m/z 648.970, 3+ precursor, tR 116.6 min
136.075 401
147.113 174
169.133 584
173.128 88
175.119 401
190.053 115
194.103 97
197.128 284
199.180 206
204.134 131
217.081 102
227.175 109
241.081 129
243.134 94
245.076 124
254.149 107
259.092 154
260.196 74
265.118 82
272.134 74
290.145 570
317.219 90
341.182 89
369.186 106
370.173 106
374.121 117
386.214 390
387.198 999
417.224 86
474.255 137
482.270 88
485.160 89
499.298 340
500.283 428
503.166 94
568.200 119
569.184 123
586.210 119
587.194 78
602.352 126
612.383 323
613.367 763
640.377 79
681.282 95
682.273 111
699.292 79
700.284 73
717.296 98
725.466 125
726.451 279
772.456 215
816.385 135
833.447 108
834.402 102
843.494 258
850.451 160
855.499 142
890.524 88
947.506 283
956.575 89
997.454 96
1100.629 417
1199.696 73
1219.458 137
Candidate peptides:
* ESGNDTIDEEELILPN(deam)R: probable, 95%
PTMs: deamidation on N16 | Chemical formula: C80H129N21O35 | Theoretical neutral mass: 1943.8960 Da | Share of listed intensity explained: 41% | Bonds covered: 9 of 16 | Protein: PHD finger protein 3 (PHF3, Q92576) | Residues: 96-112 | Taxon: Homo sapiens | Order not fixed by the main ion series: E1-S2, G3-I7, D8-E10
Ion assignments:
  175.119 y1
  290.145 y2
  387.198 y3
  194.103 y3^2
  500.283 y4
  613.367 y5
  726.451 y6
  855.499 y7
  217.081 b2
  717.296 b7
  1219.458 b11
  272.134 y2-H2O
  369.186 y3-H2O
  370.173 y3-NH3
  482.270 y4-H2O
  485.160 b5-H2O
  586.210 b6-H2O
  587.194 b6-NH3
  699.292 b7-H2O
  700.284 b7-NH3
  374.121 internal DEE

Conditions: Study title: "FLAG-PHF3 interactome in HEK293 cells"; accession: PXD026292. The sample was prepared from Homo sapiens. The proteins had been digested by trypsin. The spectra come from Q Exactive, and fragmentation was by HCD.